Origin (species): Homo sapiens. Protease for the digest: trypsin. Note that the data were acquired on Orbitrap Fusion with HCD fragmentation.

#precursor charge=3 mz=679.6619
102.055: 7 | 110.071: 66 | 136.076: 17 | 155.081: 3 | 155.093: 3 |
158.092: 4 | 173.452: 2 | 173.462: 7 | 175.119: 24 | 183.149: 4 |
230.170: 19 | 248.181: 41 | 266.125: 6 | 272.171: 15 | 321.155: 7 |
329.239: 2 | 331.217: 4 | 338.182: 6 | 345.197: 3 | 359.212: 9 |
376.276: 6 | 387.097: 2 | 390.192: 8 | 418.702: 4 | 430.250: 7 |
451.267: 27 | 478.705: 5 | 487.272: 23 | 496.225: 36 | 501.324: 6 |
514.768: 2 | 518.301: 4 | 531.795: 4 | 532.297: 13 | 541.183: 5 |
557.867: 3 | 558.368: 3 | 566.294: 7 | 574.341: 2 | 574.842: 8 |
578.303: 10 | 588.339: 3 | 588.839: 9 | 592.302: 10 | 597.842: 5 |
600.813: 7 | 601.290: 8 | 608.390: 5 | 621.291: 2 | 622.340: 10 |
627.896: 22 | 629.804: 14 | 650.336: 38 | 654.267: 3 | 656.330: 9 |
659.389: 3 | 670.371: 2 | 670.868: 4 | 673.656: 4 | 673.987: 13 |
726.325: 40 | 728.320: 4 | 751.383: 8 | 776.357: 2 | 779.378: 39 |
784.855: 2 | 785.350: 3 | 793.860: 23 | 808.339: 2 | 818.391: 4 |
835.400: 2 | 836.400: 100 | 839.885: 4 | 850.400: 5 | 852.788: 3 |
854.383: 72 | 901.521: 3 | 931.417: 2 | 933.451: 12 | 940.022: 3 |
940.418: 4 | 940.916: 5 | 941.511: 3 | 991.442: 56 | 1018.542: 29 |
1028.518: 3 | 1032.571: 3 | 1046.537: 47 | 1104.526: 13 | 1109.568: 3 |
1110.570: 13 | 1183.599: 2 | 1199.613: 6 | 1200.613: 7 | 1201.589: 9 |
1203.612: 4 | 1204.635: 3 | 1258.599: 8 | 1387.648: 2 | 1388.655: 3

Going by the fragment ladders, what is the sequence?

A precursor at m/z 679.6619 with charge 3+ means a neutral mass of 2035.964 Da.

For the y series, read from the C-terminus and start from water plus a proton (19.018):
y1 175.119: +156.101 = R
y2 338.182: +163.063 = Y
y3 451.267: +113.085 = L/I
y4 566.294: +115.027 = D
y5 726.325: +160.031 = C(+57.02)
y6 854.383: +128.058 = Q
y7 991.442: +137.059 = H
y8 1104.526: +113.084 = L/I
y9 1201.589: +97.063 = P
y10 1258.599: +57.010 = G
y11 1387.648: +129.049 = E
Gap from the last y ion to MH+: 649.32 = residues left unassigned

b series, N-terminal end first, starting from the mass of a proton (1.007):
b1 359.212: +358.205 = E with the terminal +229.16
b2 430.250: +71.038 = A
b3 487.272: +57.022 = G
b4 650.336: +163.064 = Y
b5 779.378: +129.042 = E
b6 836.400: +57.022 = G
b7 933.451: +97.051 = P
b8 1046.537: +113.086 = L/I
b9 1183.599: +137.062 = H

This spectrum was matched to [TMT6plex]-EAGYEGPLHQC[Carbamidomethyl]DIYR, which has a computed mass of 2035.962 Da. The ladders do not distinguish L from I.

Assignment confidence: confident, 99%
What each peak is:
| m/z | ion |
|---|---|
| 102.055 | immonium E |
| 110.071 | immonium H |
| 136.076 | immonium Y |
| 155.081 | internal-GP |
| 158.092 | y1-NH3+ |
| 175.119 | y1+ |
| 230.170 | cleaved tag |
| 266.125 | internal-HQ |
| 321.155 | y2-NH3+ |
| 331.217 | a1+ |
| 338.182 | y2+ |
| 359.212 | b1+ |
| 430.250 | b2+ |
| 451.267 | y3+ |
| 487.272 | b3+ |
| 496.225 | y7++ |
| 541.183 | internal-HQC[Carbamidomethyl]D |
| 566.294 | y4+ |
| 592.302 | b9++ |
| 601.290 | y9++ |
| 621.291 | y10-NH3++ |
| 622.340 | a4+ |
| 629.804 | y10++ |
| 650.336 | b4+ |
| 656.330 | b10++ |
| 673.656 | prec-H2O+++ |
| 673.987 | prec-NH3+++ |
| 726.325 | y5+ |
| 751.383 | a5+ |
| 779.378 | b5+ |
| 784.855 | b12-H2O++ |
| 785.350 | b12-NH3++ |
| 793.860 | b12++ |
| 818.391 | b6-H2O+ |
| 836.400 | b6+ |
| 839.885 | y14++ |
| 850.400 | b13++ |
| 854.383 | y6+ |
| 933.451 | b7+ |
| 991.442 | y7+ |
| 1018.542 | a8+ |
| 1028.518 | b8-H2O+ |
| 1046.537 | b8+ |
| 1104.526 | y8+ |
| 1183.599 | b9+ |
| 1201.589 | y9+ |
| 1258.599 | y10+ |
| 1387.648 | y11+ |
| 1388.655 | y11+ iso1 |